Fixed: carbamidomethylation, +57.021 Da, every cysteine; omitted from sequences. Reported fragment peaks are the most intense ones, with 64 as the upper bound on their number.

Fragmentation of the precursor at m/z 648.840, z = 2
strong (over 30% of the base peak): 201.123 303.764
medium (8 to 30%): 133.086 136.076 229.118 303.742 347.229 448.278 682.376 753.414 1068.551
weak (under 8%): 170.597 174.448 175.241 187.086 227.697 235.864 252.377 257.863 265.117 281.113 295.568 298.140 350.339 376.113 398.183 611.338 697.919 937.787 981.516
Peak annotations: 347.229 y3, 448.278 y4, 611.338 y5, 682.376 y6, 753.414 y7, 981.516 y9, 1068.551 y10, 229.118 b2, 298.140 b3-H2O, 201.123 a2, 265.117 internal YT, 136.076 Y immonium
Interpretation: DLSDLAAYTSLK, 0.99
Modified residues: none
Share of listed intensity explained: 57%
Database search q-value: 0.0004
Protein match: Laminin subunit alpha-5 (LAMA5, F7BXV9)
Organism: Equus caballus
Measured neutral mass: 1295.665 Da
Stretches of unproven order: D1-L2, D4-L5, S10-K12

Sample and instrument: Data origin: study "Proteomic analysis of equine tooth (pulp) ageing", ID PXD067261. The biological source of the sample is Equus caballus. Sample details: material: dental pulp of cheek tooth; extract: guanidine hydrochloride extract. Digest: trypsin. Instrument = Q Exactive HF.